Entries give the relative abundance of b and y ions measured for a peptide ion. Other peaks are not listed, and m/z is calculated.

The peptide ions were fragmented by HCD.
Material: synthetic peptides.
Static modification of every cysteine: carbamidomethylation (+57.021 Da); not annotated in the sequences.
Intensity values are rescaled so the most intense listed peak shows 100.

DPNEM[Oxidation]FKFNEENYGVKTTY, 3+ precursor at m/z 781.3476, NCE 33
182.081|95.7 [y(1)]
213.087|60.9 [b(2)]
283.129|60.9 [y(2)]
327.130|42.0 [b(3)]
384.177|14.5 [y(3)]
416.216|4.3 [y(7)^2]
439.689|2.9 [b(7)^2]
456.173|43.5 [b(4)]
512.271|100.0 [y(4)]
603.208|27.5 [b(5)]
611.340|14.5 [y(5)]
634.766|7.2 [b(10)^2]
668.361|63.8 [y(6)]
750.276|24.6 [b(6)]
756.309|2.9 [b(12)^2]
831.425|30.4 [y(7)]
943.935|4.3 [y(15)^2]
945.468|20.3 [y(8)]
1008.456|5.8 [y(16)^2]
1025.440|8.7 [b(8)]
1065.478|5.8 [y(17)^2]
1074.510|8.7 [y(9)]
1139.483|4.3 [b(9)]

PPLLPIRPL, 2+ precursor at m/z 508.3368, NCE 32
195.113|5.0 [b(2)]
229.155|4.0 [y(2)]
298.200|5.0 [y(5)^2]
308.197|12.0 [b(3)]
354.742|3.0 [y(6)^2]
385.256|2.0 [y(3)]
394.263|4.0 [b(7)^2]
421.281|14.0 [b(4)]
459.810|23.0 [y(8)^2]
498.340|2.0 [y(4)]
595.393|100.0 [y(5)]
708.477|40.0 [y(6)]
821.561|29.0 [y(7)]
918.614|50.0 [y(8)]

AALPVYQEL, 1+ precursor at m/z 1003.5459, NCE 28
132.102|3.0 [y(1)]
256.166|9.0 [b(3)]
261.145|3.0 [y(2)]
353.218|13.0 [b(4)]
389.203|10.0 [y(3)]
452.287|19.0 [b(5)]
552.266|18.0 [y(4)]
615.350|18.0 [b(6)]
743.409|13.0 [b(7)]
748.388|100.0 [y(6)]
861.472|17.0 [y(7)]
872.451|12.0 [b(8)]

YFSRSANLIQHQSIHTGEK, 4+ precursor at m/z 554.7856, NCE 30
147.113|12.0 [y(1)]
286.145|3.0 [y(5)^2]
311.139|7.0 [b(2)]
333.177|5.0 [y(3)]
346.177|3.0 [y(9)^3]
413.696|5.0 [b(7)^2]
434.225|14.0 [y(4)]
464.253|4.0 [y(12)^3]
470.238|4.0 [b(8)^2]
502.267|3.0 [y(13)^3]
518.762|29.0 [y(9)^2]
525.946|4.0 [y(14)^3]
549.286|3.0 [b(14)^3]
554.957|11.0 [y(15)^3]
571.283|10.0 [y(5)]
582.791|13.0 [y(10)^2]
636.001|100.0 [y(17)^3]
639.333|25.0 [y(11)^2]
684.367|4.0 [y(6)]
685.024|100.0 [y(18)^3]
690.677|4.0 [b(18)^3]
695.875|7.0 [y(12)^2]
712.341|8.0 [b(6)]
752.897|4.0 [y(13)^2]
766.884|8.0 [b(13)^2]
771.400|20.0 [y(7)]
788.416|4.0 [y(14)^2]
823.426|7.0 [b(14)^2]
826.384|23.0 [b(7)]
831.932|3.0 [y(15)^2]
899.458|14.0 [y(8)]
939.468|22.0 [b(8)]
1036.517|9.0 [y(9)]
1052.552|8.0 [b(9)]
1180.611|3.0 [b(10)]

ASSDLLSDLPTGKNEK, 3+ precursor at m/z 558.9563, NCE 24
147.113|1.0 [y(1)]
159.076|21.0 [b(2)]
361.135|4.0 [b(4)]
387.211|5.0 [y(7)^2]
443.753|8.0 [y(8)^2]
474.219|5.0 [b(5)]
501.267|4.0 [y(9)^2]
544.783|35.0 [y(10)^2]
587.304|3.0 [b(6)]
601.325|48.0 [y(11)^2]
657.867|21.0 [y(12)^2]
715.380|25.0 [y(13)^2]
758.896|100.0 [y(14)^2]
773.415|9.0 [y(7)]
789.362|1.0 [b(8)]
802.412|26.0 [y(15)^2]
886.499|2.0 [y(8)]
1088.558|2.0 [y(10)]

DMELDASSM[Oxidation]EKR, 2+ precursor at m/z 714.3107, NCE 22
175.119|21.6 [y(1)]
247.075|44.3 [b(2)]
303.214|44.3 [y(2)]
376.117|100.0 [b(3)]
412.700|5.7 [y(7)^2]
432.257|4.5 [y(3)]
470.214|5.7 [y(8)^2]
489.201|28.4 [b(4)]
526.756|51.1 [y(9)^2]
579.292|4.5 [y(4)]
591.277|71.6 [y(10)^2]
604.228|37.5 [b(5)]
656.797|89.8 [y(11)^2]
666.324|27.3 [y(5)]
675.265|19.3 [b(6)]
753.356|52.3 [y(6)]
762.297|10.2 [b(7)]
824.393|76.1 [y(7)]
939.420|84.1 [y(8)]
1052.504|35.2 [y(9)]
1125.407|14.8 [b(10)]
1181.547|11.4 [y(10)]
1253.502|3.4 [b(11)]

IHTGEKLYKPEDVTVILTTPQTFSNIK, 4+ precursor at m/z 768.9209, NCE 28
147.113|9.6 [y(1)]
251.150|26.5 [b(2)]
260.197|3.6 [y(2)]
352.198|6.0 [b(3)]
374.240|4.8 [y(3)]
461.272|7.2 [y(4)]
467.753|59.0 [y(8)^2]
518.277|7.2 [y(9)^2]
535.803|3.6 [b(9)^2]
537.951|3.6 [b(14)^3]
570.974|7.2 [b(15)^3]
608.340|9.6 [y(5)]
666.357|4.8 [b(6)]
709.388|15.7 [y(6)]
755.899|20.5 [b(13)^2]
779.441|4.8 [b(7)]
806.422|19.3 [b(14)^2]
837.446|10.8 [y(7)]
855.957|57.8 [b(15)^2]
888.991|2.4 [y(16)^2]
912.499|45.8 [b(16)^2]
934.499|100.0 [y(8)]
942.504|8.4 [b(8)]
969.041|9.6 [b(17)^2]
976.190|2.4 [b(26)^3]
1019.565|4.8 [b(18)^2]
1035.547|18.1 [y(9)]
1070.599|8.4 [b(9)]
1136.595|22.9 [y(10)]
1249.679|7.2 [y(11)]

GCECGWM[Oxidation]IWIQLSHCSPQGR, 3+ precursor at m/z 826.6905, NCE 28
175.119|10.0 [y(1)]
218.059|78.0 [b(2)]
347.102|35.0 [b(3)]
457.252|11.0 [y(4)]
464.706|6.0 [y(8)^2]
507.133|5.0 [b(4)]
521.248|12.0 [y(9)^2]
544.284|15.0 [y(5)]
564.154|5.0 [b(5)]
585.278|12.0 [y(10)^2]
641.820|31.0 [y(11)^2]
704.314|17.0 [y(6)]
734.859|76.0 [y(12)^2]
750.233|4.0 [b(6)]
791.401|45.0 [y(13)^2]
841.373|18.0 [y(7)]
864.919|65.0 [y(14)^2]
928.405|28.0 [y(8)]
957.959|36.0 [y(15)^2]
986.469|100.0 [y(16)^2]
1041.489|19.0 [y(9)]
1066.485|73.0 [y(17)^2]
1131.006|46.0 [y(18)^2]
1169.548|24.0 [y(10)]
1282.632|17.0 [y(11)]
1468.711|12.0 [y(12)]

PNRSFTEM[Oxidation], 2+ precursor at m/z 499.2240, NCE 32
166.053|100.0 [y(1)]
212.103|5.0 [b(2)]
295.096|8.0 [y(2)]
301.656|4.0 [b(5)^2]
352.180|7.0 [b(6)^2]
368.204|12.0 [b(3)]
396.144|4.0 [y(3)]
416.701|12.0 [b(7)^2]
455.236|10.0 [b(4)]
602.305|28.0 [b(5)]
703.352|27.0 [b(6)]
786.345|7.0 [y(6)]
832.395|58.0 [b(7)]
900.388|17.0 [y(7)]

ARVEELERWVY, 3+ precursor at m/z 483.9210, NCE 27
182.081|36.0 [y(1)]
228.146|1.0 [b(2)]
281.150|1.0 [y(2)]
293.153|2.0 [b(5)^2]
456.257|5.0 [b(4)]
492.267|17.0 [b(8)^2]
585.299|57.0 [b(5)]
623.330|4.0 [y(4)]
634.841|100.0 [b(10)^2]
698.383|3.0 [b(6)]
752.373|11.0 [y(5)]
865.457|3.0 [y(6)]

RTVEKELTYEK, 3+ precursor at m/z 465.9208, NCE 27
147.113|30.0 [y(1)]
270.637|3.0 [y(4)^2]
276.155|15.0 [y(2)]
307.685|4.0 [b(5)^2]
327.179|3.0 [y(5)^2]
357.224|32.0 [b(3)]
372.206|57.0 [b(6)^2]
391.700|2.0 [y(6)^2]
428.748|30.0 [b(7)^2]
439.219|27.0 [y(3)]
455.748|16.0 [y(7)^2]
479.272|10.0 [b(8)^2]
486.267|100.0 [b(4)]
520.269|2.0 [y(8)^2]
540.266|60.0 [y(4)]
560.803|9.0 [b(9)^2]
569.803|2.0 [y(9)^2]
614.362|46.0 [b(5)]
620.327|2.0 [y(10)^2]
625.325|20.0 [b(10)^2]
653.350|66.0 [y(5)]
743.405|14.0 [b(6)]
782.393|53.0 [y(6)]
856.489|3.0 [b(7)]
910.488|6.0 [y(7)]
957.536|2.0 [b(8)]